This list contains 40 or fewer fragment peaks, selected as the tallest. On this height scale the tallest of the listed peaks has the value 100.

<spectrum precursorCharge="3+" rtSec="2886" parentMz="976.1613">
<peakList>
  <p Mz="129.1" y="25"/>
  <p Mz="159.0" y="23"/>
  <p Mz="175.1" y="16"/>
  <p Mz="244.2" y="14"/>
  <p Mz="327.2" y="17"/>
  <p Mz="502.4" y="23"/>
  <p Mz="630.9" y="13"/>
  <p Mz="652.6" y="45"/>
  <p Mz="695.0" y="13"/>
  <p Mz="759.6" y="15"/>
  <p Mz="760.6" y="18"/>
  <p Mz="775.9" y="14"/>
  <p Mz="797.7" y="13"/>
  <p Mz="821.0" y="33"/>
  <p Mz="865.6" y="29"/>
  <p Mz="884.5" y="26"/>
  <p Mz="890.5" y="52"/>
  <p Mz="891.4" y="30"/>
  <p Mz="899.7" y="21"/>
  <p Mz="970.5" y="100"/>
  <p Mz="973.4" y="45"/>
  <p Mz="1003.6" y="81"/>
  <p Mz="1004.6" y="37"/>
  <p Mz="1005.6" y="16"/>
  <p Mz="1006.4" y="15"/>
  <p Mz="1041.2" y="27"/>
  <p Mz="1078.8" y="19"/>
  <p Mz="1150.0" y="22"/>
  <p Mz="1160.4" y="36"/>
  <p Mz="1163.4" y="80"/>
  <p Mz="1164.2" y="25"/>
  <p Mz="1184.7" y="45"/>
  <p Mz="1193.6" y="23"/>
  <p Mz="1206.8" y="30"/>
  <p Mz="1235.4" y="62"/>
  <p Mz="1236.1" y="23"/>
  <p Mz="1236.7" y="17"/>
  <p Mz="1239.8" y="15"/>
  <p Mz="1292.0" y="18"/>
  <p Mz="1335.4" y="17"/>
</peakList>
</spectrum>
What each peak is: p-H2O+++ (970.5) | y9 (1003.6) | y20++ (1163.4) | y22++ (1235.4) | y24+++ (890.5) | y9 isotope (1004.6) | y21++ (1206.8) | y15++ (865.6) | y18++ (1041.2) | b23++ (1236.1) | y9++ (502.4) | y23++ (1292.0) | b15-H2O++ (760.6) | y24++ (1335.4) | b4-H2O (327.2) | y1 (175.1) | y7 or y13++ (759.6) | y20+++ (775.9) | y11++ (630.9)
Likeliest peptide: SGISLGSPFHLTPDQEEKPFTSNKGPR (90%)
Modified residues: none | Precursor mass error: -0.0 ppm | Share of listed intensity explained: 56% | Cleavages seen: 11 of 26 | From protein: Adenomatous polyposis coli protein (Apc, Q61315) | Location: 2140-2166 | Taxon: Mus musculus | Neutral mass: 2925.462 Da | Order not shown by the fragments: S1-I3, P8-F9, H10-T12, P13-E16, E17-K18, P19-N23, K24-P26

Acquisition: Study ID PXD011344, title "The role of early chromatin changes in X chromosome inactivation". Derived from Mus musculus. Experimental condition: strain: TX1072 female embryonic stem cell line or derived clone; material: embryonic stem cell nuclear extract; extract: anti-FLAG immunoprecipitation, on-bead digest. Digestion protease: trypsin. Fragmentation by HCD; spectra measured on Orbitrap Fusion. Low-resolution MS/MS; allow 0.5 m/z on fragment masses.